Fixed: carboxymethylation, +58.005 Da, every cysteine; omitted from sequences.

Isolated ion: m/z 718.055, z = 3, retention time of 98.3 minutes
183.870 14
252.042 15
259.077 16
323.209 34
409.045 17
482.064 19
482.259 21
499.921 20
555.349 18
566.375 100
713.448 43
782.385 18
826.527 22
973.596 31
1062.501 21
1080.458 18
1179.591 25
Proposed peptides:
#1 CPAPELLGGPSVFLFPPKPK: 0.90
Mods: only the fixed ones | Molecular formula: C103H158N22O26S | Bond coverage: 6 of 19 | Observed mass: 2151.143 Da | Order taken from the database: C1-P2, A3-L7, G8-V12, P16-K20
Fragment assignments: y5 at 566.375, y6 at 713.448, int(PPK) at 323.209, y8 at 973.596, b12 at 1179.591, y7 at 826.527, b11-H2O at 1062.501, b7 at 782.385, b2 at 259.077

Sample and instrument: The proteins had been digested by trypsin. Acquisition instrument: Orbitrap Fusion.